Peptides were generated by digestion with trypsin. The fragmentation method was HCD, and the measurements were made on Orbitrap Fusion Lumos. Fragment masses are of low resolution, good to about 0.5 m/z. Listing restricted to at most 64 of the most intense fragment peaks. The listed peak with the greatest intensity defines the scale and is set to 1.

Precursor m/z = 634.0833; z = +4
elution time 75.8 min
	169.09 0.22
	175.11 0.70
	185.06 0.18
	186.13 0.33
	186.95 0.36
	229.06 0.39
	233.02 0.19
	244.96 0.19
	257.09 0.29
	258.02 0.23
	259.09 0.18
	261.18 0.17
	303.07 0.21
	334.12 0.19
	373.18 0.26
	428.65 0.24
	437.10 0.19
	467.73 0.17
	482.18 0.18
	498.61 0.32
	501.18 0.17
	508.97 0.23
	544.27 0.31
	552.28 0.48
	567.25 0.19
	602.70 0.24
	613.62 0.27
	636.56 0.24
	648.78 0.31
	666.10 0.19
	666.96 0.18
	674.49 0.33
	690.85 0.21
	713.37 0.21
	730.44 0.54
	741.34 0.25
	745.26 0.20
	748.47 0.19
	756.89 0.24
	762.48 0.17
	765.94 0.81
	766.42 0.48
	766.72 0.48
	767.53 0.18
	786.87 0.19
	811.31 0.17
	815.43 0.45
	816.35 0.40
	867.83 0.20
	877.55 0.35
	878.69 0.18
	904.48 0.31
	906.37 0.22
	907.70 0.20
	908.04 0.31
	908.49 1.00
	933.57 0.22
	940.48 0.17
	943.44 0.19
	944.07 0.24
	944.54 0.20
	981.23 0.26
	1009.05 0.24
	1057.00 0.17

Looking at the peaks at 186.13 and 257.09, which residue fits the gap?
Gap: 70.96 | Match: alanine (A) | Residue mass: 71.04

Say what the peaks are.
175.11 y1, 303.07 y2, 544.27 y4, 933.57 y8, 730.44 y12(2+), 765.94 y13(2+), 815.43 y14(2+), 908.04 y16(2+), 943.44 y17(2+), 1009.05 y18(2+), 186.13 b3, 257.09 b4, 904.48 b10, 666.10 y11(2+) or b14(2+)

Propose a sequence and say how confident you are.
AGGAFLMAGQVAEQLRGFNAQLQR - very strong

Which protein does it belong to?
Laminin subunit beta-3 (LAMB3, Q13751), residues 825 to 848.

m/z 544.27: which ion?
What appears at m/z 544.27 is y4, namely the last 4 residues (QLQR), charge 1+.

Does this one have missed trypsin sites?
1, on the C-terminal side of R16.

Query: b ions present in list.
b3, b4 and b10.